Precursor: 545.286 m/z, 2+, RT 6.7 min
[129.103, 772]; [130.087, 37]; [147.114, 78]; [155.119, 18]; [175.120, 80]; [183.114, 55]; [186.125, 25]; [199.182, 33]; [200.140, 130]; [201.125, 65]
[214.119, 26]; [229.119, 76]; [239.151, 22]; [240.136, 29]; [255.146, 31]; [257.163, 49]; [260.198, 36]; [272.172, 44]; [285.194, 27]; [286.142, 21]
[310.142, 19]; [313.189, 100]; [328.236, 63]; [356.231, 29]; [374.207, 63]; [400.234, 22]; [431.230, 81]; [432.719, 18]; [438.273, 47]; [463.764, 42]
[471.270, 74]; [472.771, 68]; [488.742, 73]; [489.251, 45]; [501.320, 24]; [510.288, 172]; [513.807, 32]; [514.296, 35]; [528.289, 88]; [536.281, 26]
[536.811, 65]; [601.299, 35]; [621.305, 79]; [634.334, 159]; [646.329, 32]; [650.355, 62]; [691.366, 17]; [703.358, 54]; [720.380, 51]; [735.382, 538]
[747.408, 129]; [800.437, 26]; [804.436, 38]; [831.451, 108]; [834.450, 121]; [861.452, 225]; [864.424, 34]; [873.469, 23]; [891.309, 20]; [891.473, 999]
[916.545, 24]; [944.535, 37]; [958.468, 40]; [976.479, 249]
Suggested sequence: IDGGPPDYKK (99%)
Modified residues: none
Molecular formula: C49H76N12O16
Monoisotopic mass: 1088.5502 Da
Explained intensity: 36%
Bonds covered: 7 of 9
Source protein: Sulfite reductase (NADPH) (DEACI_0669, A0A8S0X3E4)
Order not fixed by the main ion series: P6-D7, Y8-K9
Matched peaks:
- y1, 147.114
- y3, 438.273
- y5, 650.355
- y6, 747.408
- y6++, 374.207
- y7, 804.436
- y8, 861.452
- y8++, 431.230
- y9, 976.479
- y9++, 488.742
- b2, 229.119
- b3, 286.142
- y1-H2O, 129.103
- y1-NH3, 130.087
- y9-H2O, 958.468
- a2, 201.125
- prec-H2O++, 536.281
- int PPD, 310.142
- int PPDYK, 601.299

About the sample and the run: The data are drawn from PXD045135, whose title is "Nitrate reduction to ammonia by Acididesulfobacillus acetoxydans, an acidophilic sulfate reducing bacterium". The sample under study is from Acididesulfobacillus acetoxydans. The sample: strain: DSM 29876; material: cells; medium: anoxic basal medium with glycerol and yeast extract; time: mid-exponential phase; treatment: sulfate as electron acceptor (20 mM sulfate). Digestion of the proteins employed trypsin. Recorded with HCD fragmentation (instrument: Orbitrap Exploris 480).